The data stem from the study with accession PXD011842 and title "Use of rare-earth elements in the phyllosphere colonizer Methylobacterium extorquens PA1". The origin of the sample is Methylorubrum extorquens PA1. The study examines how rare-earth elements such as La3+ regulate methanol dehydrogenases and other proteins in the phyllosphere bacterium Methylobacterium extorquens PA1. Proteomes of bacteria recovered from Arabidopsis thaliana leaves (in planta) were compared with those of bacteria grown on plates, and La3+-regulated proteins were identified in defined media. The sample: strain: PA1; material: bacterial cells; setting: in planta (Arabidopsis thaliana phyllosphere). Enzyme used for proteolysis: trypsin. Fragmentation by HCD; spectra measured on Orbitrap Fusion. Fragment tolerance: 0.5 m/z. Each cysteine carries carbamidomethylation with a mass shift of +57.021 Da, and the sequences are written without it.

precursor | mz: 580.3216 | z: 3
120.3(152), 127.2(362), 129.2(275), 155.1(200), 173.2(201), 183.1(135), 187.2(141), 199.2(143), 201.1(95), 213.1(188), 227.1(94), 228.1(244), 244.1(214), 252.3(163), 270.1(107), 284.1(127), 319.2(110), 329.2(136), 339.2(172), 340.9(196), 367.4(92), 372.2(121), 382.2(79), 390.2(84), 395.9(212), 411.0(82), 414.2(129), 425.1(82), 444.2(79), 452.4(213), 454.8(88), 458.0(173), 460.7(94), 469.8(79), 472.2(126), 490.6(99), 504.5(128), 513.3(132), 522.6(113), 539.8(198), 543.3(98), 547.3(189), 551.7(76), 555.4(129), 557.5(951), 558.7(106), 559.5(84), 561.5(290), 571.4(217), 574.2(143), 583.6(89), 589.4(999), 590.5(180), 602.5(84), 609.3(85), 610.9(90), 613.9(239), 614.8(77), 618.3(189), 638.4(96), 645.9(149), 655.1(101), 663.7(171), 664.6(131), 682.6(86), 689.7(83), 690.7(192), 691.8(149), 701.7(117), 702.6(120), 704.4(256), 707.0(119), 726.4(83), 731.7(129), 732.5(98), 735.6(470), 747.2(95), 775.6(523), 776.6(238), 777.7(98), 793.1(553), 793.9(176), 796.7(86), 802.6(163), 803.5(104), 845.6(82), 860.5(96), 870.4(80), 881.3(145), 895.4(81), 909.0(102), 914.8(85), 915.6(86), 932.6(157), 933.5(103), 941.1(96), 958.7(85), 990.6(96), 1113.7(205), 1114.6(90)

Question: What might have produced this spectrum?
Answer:
- GPDGSVLPLKADPVAFR: very high, 99%

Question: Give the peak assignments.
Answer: 127.2 -> a2, 155.1 -> b2, 270.1 -> b3, 414.2 -> b5, 452.4 -> y8++, 513.3 -> b6, 557.5 -> y10++, 571.4 -> y5-H2O, 589.4 -> y5, 590.5 -> y5 isotope, 613.9 -> y11++, 663.7 -> y12++, 704.4 -> y6, 707.0 -> y13++, 735.6 -> y14++, 775.6 -> y7, 776.6 -> y7 isotope, 793.1 -> y15++, 1113.7 -> y10, 1114.6 -> y10 isotope

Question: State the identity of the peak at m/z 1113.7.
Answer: The peak at m/z 1113.7 comes from y10, that is, the last 10 residues (PLKADPVAFR), charge 1+.